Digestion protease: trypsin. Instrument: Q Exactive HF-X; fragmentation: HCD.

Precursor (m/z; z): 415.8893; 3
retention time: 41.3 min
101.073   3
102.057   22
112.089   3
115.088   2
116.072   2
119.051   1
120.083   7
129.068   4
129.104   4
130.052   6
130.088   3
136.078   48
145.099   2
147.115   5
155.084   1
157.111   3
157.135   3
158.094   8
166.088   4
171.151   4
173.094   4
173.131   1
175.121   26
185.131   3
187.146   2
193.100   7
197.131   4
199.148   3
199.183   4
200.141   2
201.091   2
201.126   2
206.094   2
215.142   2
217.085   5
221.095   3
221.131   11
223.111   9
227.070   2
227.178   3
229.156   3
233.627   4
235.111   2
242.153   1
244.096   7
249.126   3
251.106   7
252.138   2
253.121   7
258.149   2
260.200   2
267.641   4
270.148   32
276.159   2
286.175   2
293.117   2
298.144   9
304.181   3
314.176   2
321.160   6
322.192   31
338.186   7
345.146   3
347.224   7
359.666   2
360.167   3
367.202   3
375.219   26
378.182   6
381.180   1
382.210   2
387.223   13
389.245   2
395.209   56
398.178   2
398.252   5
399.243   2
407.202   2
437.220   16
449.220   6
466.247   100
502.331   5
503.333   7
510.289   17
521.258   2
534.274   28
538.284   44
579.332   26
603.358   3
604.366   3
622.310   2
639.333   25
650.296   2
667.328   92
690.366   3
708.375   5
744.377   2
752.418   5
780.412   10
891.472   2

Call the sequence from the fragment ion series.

Precursor (3+) at m/z 415.8893: neutral mass 1244.646 Da.

y ions, from the C-terminus, starting at water plus a proton (19.018):
y1 175.121: +156.103 = R
y2 338.186: +163.065 = Y
y3 395.209: +57.023 = G
y4 466.247: +71.038 = A
y5 579.332: +113.085 = L/I
y6 708.375: +129.043 = E
Whole peptide (MH+) minus the last y ion: 537.28 = residues not identified by this step

The b series is read from the N-terminus and starts from a proton (1.007):
b2 304.181: +303.174 = a gap consistent with F + R
b3 375.219: +71.038 = A
b4 538.284: +163.065 = Y
b5 667.328: +129.044 = E
b6 780.412: +113.084 = L/I

Sequence with mass gaps: <gap 303.174>AYELAGYR. Mass does not tell L from I, so L stands for either.

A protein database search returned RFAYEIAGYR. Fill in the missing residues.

303.174 Da is RF, whose residues add up to 303.170.
Its calculated mass is 1244.630 Da, and the precursor gives 1244.646.

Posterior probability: 99%
Matched peaks: 466.247 [y4], 667.328 [b5], 395.209 [y3], 136.078 [immonium Y], 538.284 [b4], 579.332 [y5], 175.121 [y1], 375.219 [b3], 639.333 [a5], 102.057 [immonium E], 510.289 [a4], 780.412 [b6], 158.094 [y1-17], 193.100 [int GY-28], 338.186 [y2], 347.224 [a3], 120.083 [immonium F], 449.220 [y4-17], 321.160 [y2-17], 378.182 [y3-17], 752.418 [a6], 708.375 [y6], 233.627 [y4(2+)], 129.068 [int AG], 157.135 [int IA-28], 690.366 [y6-18], 157.111 [y1-18], 101.073 [int AG-28], 185.131 [int IA], 112.089 [immonium R-17], 221.095 [int GY], 304.181 [b2], 650.296 [b5-17], 235.111 [int AY], 293.117 [int YE], 521.258 [b4-17], 314.176 [int EIA], 242.153 [int IAG]